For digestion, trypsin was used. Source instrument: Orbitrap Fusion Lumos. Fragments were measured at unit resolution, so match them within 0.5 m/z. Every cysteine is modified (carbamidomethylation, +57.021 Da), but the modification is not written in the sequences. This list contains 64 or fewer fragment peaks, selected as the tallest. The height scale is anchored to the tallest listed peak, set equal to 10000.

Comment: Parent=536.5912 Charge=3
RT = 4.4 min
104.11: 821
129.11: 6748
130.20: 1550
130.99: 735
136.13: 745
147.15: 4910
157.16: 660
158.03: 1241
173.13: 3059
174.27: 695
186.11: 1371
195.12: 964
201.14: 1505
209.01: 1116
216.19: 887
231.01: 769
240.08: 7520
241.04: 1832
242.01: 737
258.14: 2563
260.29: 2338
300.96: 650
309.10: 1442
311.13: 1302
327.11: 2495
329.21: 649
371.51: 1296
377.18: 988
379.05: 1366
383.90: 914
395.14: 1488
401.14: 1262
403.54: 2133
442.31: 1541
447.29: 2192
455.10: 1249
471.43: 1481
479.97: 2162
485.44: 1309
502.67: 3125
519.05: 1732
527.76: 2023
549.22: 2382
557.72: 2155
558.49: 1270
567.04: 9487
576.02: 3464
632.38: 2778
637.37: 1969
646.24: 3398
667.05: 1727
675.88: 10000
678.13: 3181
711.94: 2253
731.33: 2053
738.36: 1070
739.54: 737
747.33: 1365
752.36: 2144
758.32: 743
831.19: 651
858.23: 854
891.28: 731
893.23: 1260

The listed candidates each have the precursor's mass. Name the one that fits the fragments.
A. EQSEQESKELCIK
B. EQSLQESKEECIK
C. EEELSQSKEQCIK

Option B, EQSLQESKEECIK.

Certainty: confident
Annotation:
129.11 y1-H2O
147.15 y1
173.13 b3(2+)
240.08 b2-H2O
258.14 b2
260.29 y2
327.11 b3-H2O
447.29 y7(2+)
549.22 y4
576.02 y9(2+)
632.38 y10(2+)
675.88 y11(2+)
678.13 y5